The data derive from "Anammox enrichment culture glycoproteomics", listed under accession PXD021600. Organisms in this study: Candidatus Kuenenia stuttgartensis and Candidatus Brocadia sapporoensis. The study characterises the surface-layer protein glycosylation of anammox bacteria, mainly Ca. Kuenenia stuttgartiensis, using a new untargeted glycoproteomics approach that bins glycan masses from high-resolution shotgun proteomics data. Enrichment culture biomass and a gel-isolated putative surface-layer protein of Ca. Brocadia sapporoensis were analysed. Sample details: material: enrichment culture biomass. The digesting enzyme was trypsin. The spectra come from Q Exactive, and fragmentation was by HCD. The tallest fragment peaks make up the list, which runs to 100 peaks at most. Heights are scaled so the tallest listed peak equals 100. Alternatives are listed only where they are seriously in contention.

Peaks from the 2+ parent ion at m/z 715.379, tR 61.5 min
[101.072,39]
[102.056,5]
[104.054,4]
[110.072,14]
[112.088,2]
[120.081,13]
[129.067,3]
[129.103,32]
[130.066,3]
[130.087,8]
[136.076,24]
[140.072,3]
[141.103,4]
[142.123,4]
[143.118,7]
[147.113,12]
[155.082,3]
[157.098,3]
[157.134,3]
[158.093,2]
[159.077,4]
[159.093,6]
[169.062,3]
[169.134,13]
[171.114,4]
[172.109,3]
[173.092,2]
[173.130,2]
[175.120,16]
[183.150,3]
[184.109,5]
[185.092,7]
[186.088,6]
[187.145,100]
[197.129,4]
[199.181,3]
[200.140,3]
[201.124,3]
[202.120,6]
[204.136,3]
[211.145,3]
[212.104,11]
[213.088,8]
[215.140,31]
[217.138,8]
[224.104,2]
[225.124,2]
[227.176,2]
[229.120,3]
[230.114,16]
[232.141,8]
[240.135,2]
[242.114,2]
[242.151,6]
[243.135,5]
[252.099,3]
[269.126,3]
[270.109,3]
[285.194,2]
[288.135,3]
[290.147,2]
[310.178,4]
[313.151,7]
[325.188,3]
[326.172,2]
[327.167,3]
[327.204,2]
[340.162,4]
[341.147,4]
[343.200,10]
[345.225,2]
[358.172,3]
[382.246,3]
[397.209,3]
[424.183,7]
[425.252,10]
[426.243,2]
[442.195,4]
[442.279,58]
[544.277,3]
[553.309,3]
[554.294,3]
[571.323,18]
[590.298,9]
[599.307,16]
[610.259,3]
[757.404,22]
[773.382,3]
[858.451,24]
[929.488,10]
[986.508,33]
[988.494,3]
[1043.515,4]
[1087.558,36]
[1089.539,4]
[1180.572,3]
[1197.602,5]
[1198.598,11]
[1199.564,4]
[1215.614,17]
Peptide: LMGEKDVIFSYK
Probability correct: 65%
Alternative assignments: something else [35%]
Neutral mass: 1428.743 Da
Identified fragments:
y1 +K: 147.113
y2 +Y: 310.178
y3 +S: 397.209
y4 +F: 544.277
b7: 773.382
y1-H2O: 129.103
y1-NH3: 130.087
a2: 217.138
E immonium: 102.056
M immonium: 104.054
F immonium: 120.081
Y immonium: 136.076